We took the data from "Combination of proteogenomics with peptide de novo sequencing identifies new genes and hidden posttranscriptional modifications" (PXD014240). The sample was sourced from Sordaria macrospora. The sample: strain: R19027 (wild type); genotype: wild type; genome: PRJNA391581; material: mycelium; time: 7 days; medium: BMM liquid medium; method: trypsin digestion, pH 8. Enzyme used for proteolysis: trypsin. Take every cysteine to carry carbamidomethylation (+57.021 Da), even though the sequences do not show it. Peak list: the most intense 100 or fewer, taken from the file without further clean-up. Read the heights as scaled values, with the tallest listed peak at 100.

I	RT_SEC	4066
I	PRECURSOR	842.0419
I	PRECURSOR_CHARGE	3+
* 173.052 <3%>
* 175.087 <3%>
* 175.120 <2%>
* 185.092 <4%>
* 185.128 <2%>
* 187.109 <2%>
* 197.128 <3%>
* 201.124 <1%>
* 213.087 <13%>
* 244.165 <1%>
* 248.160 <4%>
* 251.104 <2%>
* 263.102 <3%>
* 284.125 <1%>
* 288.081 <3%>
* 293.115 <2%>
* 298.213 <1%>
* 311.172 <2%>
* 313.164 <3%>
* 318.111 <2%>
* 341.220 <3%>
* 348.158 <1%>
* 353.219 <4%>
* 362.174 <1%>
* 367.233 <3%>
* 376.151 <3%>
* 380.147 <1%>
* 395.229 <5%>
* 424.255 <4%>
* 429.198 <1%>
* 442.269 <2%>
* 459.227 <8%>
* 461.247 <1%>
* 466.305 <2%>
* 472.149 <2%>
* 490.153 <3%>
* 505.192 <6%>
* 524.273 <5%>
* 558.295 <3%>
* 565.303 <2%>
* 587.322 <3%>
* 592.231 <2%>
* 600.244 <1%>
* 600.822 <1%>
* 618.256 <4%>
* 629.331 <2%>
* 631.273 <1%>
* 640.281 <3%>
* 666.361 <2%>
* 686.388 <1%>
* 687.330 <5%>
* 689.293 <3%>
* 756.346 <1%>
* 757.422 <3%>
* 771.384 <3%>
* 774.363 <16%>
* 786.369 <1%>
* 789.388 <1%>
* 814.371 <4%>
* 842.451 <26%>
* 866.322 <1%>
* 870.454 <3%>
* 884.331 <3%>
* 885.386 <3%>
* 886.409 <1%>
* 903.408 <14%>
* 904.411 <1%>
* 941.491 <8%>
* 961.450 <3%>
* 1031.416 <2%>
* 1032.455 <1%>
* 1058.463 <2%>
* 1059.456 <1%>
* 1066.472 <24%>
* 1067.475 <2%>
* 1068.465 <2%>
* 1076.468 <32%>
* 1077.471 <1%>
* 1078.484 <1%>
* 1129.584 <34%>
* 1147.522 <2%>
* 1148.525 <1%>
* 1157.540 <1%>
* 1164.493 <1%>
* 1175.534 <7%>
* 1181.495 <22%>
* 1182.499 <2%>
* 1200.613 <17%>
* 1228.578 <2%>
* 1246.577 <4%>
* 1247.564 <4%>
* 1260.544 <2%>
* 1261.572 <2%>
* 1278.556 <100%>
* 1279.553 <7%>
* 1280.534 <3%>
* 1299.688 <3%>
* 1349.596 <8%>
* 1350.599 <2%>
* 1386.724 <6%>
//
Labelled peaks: [(185.092, "int. PD-CO"), (197.128, "int. PV"), (213.087, "int. PD"), (248.160, "y2"), (251.104, "int. SY"), (263.102, "int. FD"), (284.125, "int. APD"), (288.081, "b3"), (293.115, "int. YE"), (318.111, "int. DW[Oxidation]"), (362.174, "int. VFD"), (376.151, "int. PDY"), (380.147, "int. YES"), (395.229, "y3"), (459.227, "int. PVFD"), (472.149, "b4-H2O"), (490.153, "b4"), (505.192, "int. PDYE"), (524.273, "y4"), (558.295, "int. PVFDV"), (600.244, "b5-H2O"), (618.256, "b5"), (629.331, "int. PVFDVA"), (631.273, "y10-NH3^2+"), (687.330, "y5"), (756.346, "y6-H2O"), (774.363, "y6"), (814.371, "b7"), (885.386, "y7-H2O"), (903.408, "y7"), (904.411, "y7 M+1"), (961.450, "b8"), (1058.463, "b9-H2O"), (1066.472, "y8"), (1067.475, "y8 M+1"), (1076.468, "b9"), (1077.471, "b9 M+1"), (1078.484, "b9 M+2"), (1157.540, "b10-H2O"), (1164.493, "y9-NH3"), (1175.534, "b10"), (1181.495, "y9"), (1182.499, "y9 M+1"), (1228.578, "b11-H2O"), (1246.577, "b11"), (1260.544, "y10-H2O"), (1278.556, "y10"), (1279.553, "y10 M+1"), (1349.596, "y11"), (1350.599, "y11 M+1")]
Top hit: GDDW[Oxidation]KPVFDVAPDYESYEFTK - very likely, 90%
Modified residues: oxidation on W4
Theoretical neutral mass: 2523.1118 Da
Share of listed intensity explained: 65%
Bonds covered: 16 of 20
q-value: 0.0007
Organism: Sordaria macrospora
Neutral mass: 2523.104 Da
Order taken from the database: G1-D3, P6-V7, T20-K21